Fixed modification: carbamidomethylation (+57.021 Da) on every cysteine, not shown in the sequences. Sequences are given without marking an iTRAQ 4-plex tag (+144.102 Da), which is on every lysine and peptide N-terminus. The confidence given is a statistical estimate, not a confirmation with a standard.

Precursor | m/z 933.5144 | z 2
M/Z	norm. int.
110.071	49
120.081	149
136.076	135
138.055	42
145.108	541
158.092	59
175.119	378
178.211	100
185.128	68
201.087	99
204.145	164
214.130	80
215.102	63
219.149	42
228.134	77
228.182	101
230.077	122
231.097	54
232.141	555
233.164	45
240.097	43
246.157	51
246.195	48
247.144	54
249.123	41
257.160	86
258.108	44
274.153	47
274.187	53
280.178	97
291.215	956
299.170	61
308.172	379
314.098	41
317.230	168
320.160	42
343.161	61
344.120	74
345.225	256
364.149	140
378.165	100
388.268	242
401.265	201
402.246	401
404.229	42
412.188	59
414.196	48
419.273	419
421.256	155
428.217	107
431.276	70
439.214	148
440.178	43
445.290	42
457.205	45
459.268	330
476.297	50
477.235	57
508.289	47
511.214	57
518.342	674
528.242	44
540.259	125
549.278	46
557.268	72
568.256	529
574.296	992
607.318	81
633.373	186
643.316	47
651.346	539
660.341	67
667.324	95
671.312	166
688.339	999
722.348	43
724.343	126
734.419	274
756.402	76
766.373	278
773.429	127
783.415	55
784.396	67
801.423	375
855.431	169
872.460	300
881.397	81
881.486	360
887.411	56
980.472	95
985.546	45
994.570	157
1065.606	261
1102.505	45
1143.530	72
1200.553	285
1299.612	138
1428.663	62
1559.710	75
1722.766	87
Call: SINDNIAIFTDVQK (0.99)
Molecular formula: C77[13C]6H136N20[15N]2O26 | Share of listed intensity explained: 63% | Bond coverage: 13 of 13 | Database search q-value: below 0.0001 | Protein: Cytoskeleton-associated protein 4 (Ckap4, Q8BMK4) | Location: 226-239 | Species: Mus musculus
Fragment ions:
imm. F: 120.081
cleaved tag: 145.108
IA internal: 185.128
a1: 204.145
DV internal: 215.102
IN internal: 228.134
ND internal: 230.077
b1: 232.141
FT internal: 249.123
y1-NH3: 274.187
y1: 291.215
NIA internal: 299.170
a2: 317.230
IND internal: 343.161
NDN internal: 344.120
b2: 345.225
FTD internal: 364.149
y2-H2O: 401.265
y2-NH3: 402.246
DNIA internal: 414.196
y2: 419.273
a3: 431.276
INDN internal: 457.205
b3: 459.268
IFTD internal: 477.235
y3: 518.342
b4-NH3: 557.268
b4: 574.296
y4: 633.373
a5: 660.341
b5-NH3: 671.312
b5: 688.339
y5: 734.419
a6: 773.429
b6-H2O: 783.415
b6-NH3: 784.396
b6: 801.423
b7-NH3: 855.431
b7: 872.460
y6: 881.486
b8: 985.546
y7: 994.570
y8: 1065.606

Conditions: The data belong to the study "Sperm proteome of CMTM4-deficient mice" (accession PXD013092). Sampled organism(s): Mus musculus. Sample details: material: sperm; itraq mix: Cmtm4 knockout and wild type. Enzymatic digestion was performed using trypsin. Instrument of acquisition: Q Exactive.